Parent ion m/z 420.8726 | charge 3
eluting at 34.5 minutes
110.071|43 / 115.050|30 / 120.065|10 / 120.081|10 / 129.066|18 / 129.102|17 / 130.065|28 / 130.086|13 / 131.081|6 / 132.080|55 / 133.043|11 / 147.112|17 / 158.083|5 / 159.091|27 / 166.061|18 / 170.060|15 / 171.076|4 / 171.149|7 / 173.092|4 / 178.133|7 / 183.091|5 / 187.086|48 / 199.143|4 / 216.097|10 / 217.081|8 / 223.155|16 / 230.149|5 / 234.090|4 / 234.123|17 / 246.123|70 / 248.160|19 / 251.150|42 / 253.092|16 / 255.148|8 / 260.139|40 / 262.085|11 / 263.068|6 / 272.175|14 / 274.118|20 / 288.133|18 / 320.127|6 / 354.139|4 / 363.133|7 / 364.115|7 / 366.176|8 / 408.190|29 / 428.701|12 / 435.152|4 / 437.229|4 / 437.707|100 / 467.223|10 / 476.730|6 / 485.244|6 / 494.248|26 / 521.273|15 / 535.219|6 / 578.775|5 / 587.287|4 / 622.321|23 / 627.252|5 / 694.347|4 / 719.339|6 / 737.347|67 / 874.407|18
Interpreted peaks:
| m/z | ion |
|---|---|
| 147.112 | y(1) +K |
| 248.160 | y(2) +T |
| 408.190 | y(3) +C[Carbamidomethyl] |
| 521.273 | y(4) +L |
| 622.321 | y(5) +T |
| 737.347 | y(6) +D |
| 874.407 | y(7) +H |
| 437.707 | y(7)^2 |
| 494.248 | y(8)^2 +L |
| 587.287 | y(9)^2 +W |
| 274.118 | b(2) +SW |
| 129.102 | y(1)-18 |
| 130.086 | y(1)-17 |
| 230.149 | y(2)-18 |
| 719.339 | y(6)-18 |
| 428.701 | y(7)-18^2 |
| 485.244 | y(8)-18^2 |
| 578.775 | y(9)-17^2 |
| 246.123 | a(2) |
| 217.081 | int DT |
| 223.155 | int LH-28 |
| 234.090 | int C[Carbamidomethyl]T-28 |
| 251.150 | int LH |
| 253.092 | int HD |
| 262.085 | int C[Carbamidomethyl]T |
| 354.139 | int HDT |
| 366.176 | int LHD |
| 437.229 | int WLH |
| 467.223 | int LHDT |
| 110.071 | imm(H) |
| 133.043 | imm(C(cam)) |
| 159.091 | imm(W) |
Best match: SWLHDTLC[Carbamidomethyl]TK (very strong)
PTMs: carbamidomethylation on C8 | Formula: C55H85N15O17S | Monoisotopic mass: 1259.5969 Da | Explained intensity: 61% | Cleavages seen: 9 of 9 | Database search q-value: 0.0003

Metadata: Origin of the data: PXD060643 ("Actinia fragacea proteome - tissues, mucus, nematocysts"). The sample comes from Actinia fragacea. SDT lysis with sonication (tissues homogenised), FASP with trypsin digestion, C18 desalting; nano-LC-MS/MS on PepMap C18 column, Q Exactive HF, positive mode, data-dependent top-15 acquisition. Conditions of this sample: extract: SDT buffer protein extract, trypsin digest. The peptides come from proteins digested with trypsin. The spectra come from Q Exactive HF, and fragmentation was by HCD.